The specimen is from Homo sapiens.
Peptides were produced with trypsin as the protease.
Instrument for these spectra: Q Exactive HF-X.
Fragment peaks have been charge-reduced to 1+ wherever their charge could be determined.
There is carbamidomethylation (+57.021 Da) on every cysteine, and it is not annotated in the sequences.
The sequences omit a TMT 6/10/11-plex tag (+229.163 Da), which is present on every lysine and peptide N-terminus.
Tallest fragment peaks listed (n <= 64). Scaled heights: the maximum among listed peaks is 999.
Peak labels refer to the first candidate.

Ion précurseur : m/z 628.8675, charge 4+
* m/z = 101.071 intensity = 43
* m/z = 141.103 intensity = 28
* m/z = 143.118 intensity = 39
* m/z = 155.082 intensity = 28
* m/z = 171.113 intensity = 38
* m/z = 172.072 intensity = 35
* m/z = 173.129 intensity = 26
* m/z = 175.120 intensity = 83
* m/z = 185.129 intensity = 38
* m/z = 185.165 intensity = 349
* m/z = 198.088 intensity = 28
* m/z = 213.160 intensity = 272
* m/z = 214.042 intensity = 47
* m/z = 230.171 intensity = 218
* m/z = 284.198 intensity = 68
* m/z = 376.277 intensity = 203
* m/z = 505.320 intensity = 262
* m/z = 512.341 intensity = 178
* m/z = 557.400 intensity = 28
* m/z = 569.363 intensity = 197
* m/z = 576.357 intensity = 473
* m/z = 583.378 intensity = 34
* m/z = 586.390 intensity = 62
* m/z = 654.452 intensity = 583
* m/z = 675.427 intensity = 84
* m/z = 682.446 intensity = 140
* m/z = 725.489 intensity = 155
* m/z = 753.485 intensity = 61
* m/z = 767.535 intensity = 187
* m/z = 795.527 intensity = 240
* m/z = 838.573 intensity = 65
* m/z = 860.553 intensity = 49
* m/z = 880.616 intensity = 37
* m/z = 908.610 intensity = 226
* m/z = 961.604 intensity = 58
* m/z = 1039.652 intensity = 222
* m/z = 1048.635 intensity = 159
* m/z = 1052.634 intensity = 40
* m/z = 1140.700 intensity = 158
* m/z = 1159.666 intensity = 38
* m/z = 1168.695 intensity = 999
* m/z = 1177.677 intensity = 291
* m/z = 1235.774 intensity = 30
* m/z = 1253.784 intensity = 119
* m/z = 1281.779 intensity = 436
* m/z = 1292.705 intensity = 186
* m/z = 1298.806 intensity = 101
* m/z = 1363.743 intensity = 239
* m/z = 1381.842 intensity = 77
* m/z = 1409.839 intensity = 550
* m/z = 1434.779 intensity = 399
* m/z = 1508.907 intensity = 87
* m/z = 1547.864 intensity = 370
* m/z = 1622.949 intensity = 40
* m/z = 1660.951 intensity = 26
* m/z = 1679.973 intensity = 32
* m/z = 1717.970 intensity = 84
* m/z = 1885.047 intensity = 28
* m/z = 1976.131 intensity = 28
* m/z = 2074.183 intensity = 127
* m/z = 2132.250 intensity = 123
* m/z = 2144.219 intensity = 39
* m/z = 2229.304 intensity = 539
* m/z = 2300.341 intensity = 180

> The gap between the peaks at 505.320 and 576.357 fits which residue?
The distance between the peaks is 71.037, which fits the residue mass of alanine (A), 71.037.

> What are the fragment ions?
101.071 = immonium Q; 230.171 = whole tag; 376.277 = y1; 505.320 = y2; 576.357 = y3; 675.427 = y4; 767.535 = a3; 795.527 = b3; 880.616 = a4; 908.610 = b4; 1039.652 = b5; 1140.700 = a6; 1168.695 = b6; 1253.784 = a7; 1281.779 = b7; 1381.842 = a8; 1409.839 = b8; 1508.907 = b9; 1622.949 = b10; 1679.973 = b11

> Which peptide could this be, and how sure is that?
KAHLMEIQVNGGTVAEK
Confidence in the match: 99%

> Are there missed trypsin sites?
1 altogether: after K1.

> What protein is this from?
Large ribosomal subunit protein uL3 (RPL3, P39023), residues 177 to 193.

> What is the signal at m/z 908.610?
The peak at m/z 908.610 is b4: the first 4 residues (KAHL), charge 1+.

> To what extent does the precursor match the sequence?
That is an error of -1.7 ppm, since the calculated m/z is 628.8686.